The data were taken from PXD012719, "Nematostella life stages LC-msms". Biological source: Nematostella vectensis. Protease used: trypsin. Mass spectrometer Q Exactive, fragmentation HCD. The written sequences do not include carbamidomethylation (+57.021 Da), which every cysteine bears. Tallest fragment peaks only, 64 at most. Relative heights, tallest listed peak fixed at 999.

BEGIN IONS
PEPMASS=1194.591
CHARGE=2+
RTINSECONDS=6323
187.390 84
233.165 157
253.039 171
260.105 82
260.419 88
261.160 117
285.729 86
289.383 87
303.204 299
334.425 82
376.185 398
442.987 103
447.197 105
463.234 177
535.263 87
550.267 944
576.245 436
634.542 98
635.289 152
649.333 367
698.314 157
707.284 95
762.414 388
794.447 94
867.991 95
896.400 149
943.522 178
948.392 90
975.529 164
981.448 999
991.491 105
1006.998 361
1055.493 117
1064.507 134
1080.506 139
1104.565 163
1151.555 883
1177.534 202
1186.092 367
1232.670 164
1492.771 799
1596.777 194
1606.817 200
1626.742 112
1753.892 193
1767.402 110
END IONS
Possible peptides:
- IFDMQFNPYKENVLVSCGVK, 99%
Modifications: only the fixed ones; Molecular formula: C108H166N26O31S2; Calculated mass: 2387.1654 Da; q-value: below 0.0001; Protein match: Echinoderm microtubule-associated protein-like 6 (NEMVEDRAFT_v1g83511, A7RIZ6); Taxon: Nematostella vectensis
Ion assignments: 550.27 [y5]; 1492.77 [y13]; 376.19 [b3]; 762.41 [y7]; 1186.09 [parent-NH3^2]; 649.33 [y6]; 1007.00 [y17^2]; 303.20 [y3]; 1606.82 [y14]; 1753.89 [y15]; 463.23 [y4]; 975.53 [y9]; 1232.67 [y11]; 1104.57 [y10]; 233.17 [a2]; 698.31 [b11-H2O^2]; 635.29 [b5]; 896.40 [b7]; 1064.51 [y18^2]; 1055.49 [y18-H2O^2]; 261.16 [b2]; 1626.74 [b13]; 260.11 [int MQ]